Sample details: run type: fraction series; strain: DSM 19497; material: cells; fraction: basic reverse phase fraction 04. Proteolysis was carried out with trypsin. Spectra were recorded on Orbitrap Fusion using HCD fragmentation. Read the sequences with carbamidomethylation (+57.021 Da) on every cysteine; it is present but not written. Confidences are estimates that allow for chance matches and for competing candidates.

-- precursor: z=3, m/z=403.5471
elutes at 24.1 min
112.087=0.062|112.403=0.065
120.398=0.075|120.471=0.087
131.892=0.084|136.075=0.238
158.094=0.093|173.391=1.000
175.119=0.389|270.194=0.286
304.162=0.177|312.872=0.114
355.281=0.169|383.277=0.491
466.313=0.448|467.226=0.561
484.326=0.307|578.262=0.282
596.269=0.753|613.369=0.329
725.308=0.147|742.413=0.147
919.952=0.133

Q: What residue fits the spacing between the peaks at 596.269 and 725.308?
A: The interval measures 129.039 and matches glutamine (Q) with deamidation, residue mass 129.043.

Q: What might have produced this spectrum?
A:
1) RLLTQ(+0.98)EYER [near certain, 99%]

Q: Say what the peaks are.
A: y1 (175.119); y2 (304.162); y3 (467.226); y4 (596.269); y5 (725.308); b2 (270.194); b3 (383.277); b4 (484.326); b5 (613.369); b6 (742.413); y1-NH3 (158.094); y4-H2O (578.262); b4-H2O (466.313); a3 (355.281); Imm-R-NH3 (112.087); Imm-Y (136.075)

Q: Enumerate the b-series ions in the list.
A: b2, b3, b4, b5 and b6.

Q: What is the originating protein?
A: Chromosome partition protein Smc (smc1, A0A0D8FW87), residues 725 to 733.